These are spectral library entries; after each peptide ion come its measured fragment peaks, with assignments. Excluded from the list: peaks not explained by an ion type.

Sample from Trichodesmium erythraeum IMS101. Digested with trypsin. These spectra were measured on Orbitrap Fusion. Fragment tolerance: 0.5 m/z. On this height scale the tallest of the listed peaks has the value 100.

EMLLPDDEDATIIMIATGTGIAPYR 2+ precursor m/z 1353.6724
```
ion at 175.15, 7 <y1>
ion at 233.11, 35 <a2>
ion at 243.08, 11 <b2-H2O>
ion at 261.09, 100 <b2>
ion at 356.15, 28 <b3-H2O>
ion at 374.13, 45 <b3>
ion at 375.15, 8 <b3 13C>
ion at 417.23, 5 <y3-H2O>
ion at 418.22, 15 <y3-NH3>
ion at 435.27, 35 <y3>
ion at 436.24, 7 <y3 13C>
ion at 487.21, 5 <b4>
ion at 489.24, 10 <y4-NH3>
ion at 506.23, 22 <y4>
ion at 507.31, 9 <y4 13C>
ion at 676.39, 13 <y6>
ion at 699.26, 5 <b6>
ion at 777.38, 11 <y7>
ion at 834.43, 30 <y8>
ion at 835.48, 13 <y8 13C>
ion at 935.44, 41 <y9>
ion at 936.42, 24 <y9 13C>
ion at 988.45, 6 <y10-H2O>
ion at 1006.48, 92 <y10>
ion at 1119.55, 42 <y11>
ion at 1120.60, 25 <y11 13C>
ion at 1250.61, 73 <y12>
ion at 1251.65, 54 <y12 13C>
ion at 1363.71, 75 <y13>
ion at 1364.66, 51 <y13 13C>
ion at 1476.78, 26 <y14>
ion at 1477.73, 18 <y14 13C>
ion at 1577.81, 16 <y15>
ion at 1578.78, 9 <y15 13C>
ion at 1648.89, 11 <y16>
ion at 1649.91, 12 <y16 13C>
```
Certainty: 99%

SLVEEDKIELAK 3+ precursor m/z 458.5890
```
ion at 173.47, 100 <a2>
ion at 201.42, 38 <b2>
ion at 218.42, 11 <y2>
ion at 331.43, 8 <y3>
ion at 473.36, 3 <y8²⁺>
ion at 528.93, 13 <y9-H2O²⁺>
ion at 537.89, 7 <y9²⁺>
ion at 573.47, 13 <y5>
ion at 574.41, 5 <y5 13C>
ion at 701.51, 9 <y6>
ion at 702.48, 4 <y6 13C>
ion at 816.50, 12 <y7>
ion at 817.47, 6 <y7 13C>
ion at 945.51, 14 <y8>
ion at 946.51, 9 <y8 13C>
ion at 1074.53, 8 <y9>
ion at 1075.49, 5 <y9 13C>
```
Certainty: 99%

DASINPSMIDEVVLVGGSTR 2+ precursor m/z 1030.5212
```
ion at 159.06, 16 <a2>
ion at 256.11, 53 <b3-H2O>
ion at 274.05, 56 <b3>
ion at 346.14, 15 <y3-NH3>
ion at 369.19, 31 <b4-H2O>
ion at 477.19, 65 <y5>
ion at 478.22, 27 <y5 13C>
ion at 559.24, 18 <y6-NH3>
ion at 576.23, 39 <y6>
ion at 581.20, 14 <b6-NH3>
ion at 598.27, 15 <b6>
ion at 668.25, 19 <b7-NH3>
ion at 689.38, 49 <y7>
ion at 690.36, 24 <y7 13C>
ion at 788.45, 61 <y8>
ion at 789.46, 33 <y8 13C>
ion at 887.56, 27 <y9>
ion at 1016.53, 54 <y10>
ion at 1017.52, 26 <y10 13C>
ion at 1131.53, 80 <y11>
ion at 1244.62, 53 <y12>
ion at 1375.71, 18 <y13>
ion at 1462.71, 17 <y14>
ion at 1463.69, 15 <y14 13C>
ion at 1542.77, 18 <y15-NH3>
ion at 1559.77, 100 <y15>
ion at 1673.88, 22 <y16>
ion at 1674.77, 21 <y16 13C>
```
Certainty: 99%

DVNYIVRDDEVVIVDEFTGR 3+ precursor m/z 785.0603
```
ion at 136.04, 8 <Y immonium>
ion at 175.12, 7 <y1>
ion at 187.09, 25 <a2>
ion at 215.07, 19 <b2>
ion at 232.18, 7 <y2>
ion at 316.13, 8 <y3-NH3>
ion at 329.15, 19 <b3>
ion at 333.18, 10 <y3>
ion at 463.23, 6 <y4-NH3>
ion at 480.23, 28 <y4>
ion at 481.25, 8 <y4 13C>
ion at 492.22, 9 <b4>
ion at 591.33, 12 <y5-H2O>
ion at 609.27, 66 <y5>
ion at 610.76, 6 <b10²⁺>
ion at 724.33, 98 <y6>
ion at 725.31, 44 <y6 13C>
ion at 805.37, 5 <y7-H2O>
ion at 823.38, 100 <y7>
ion at 860.42, 5 <b7>
ion at 875.41, 9 <y15²⁺>
ion at 931.98, 10 <y16²⁺>
ion at 936.46, 64 <y8>
ion at 1013.49, 11 <y17²⁺>
ion at 1035.52, 34 <y9>
ion at 1070.53, 18 <y18²⁺>
ion at 1090.46, 24 <b9>
ion at 1091.50, 14 <b9 13C>
ion at 1219.52, 82 <b10>
ion at 1220.49, 73 <b10 13C>
ion at 1318.56, 46 <b11>
ion at 1417.60, 27 <b12>
```
Certainty: 99%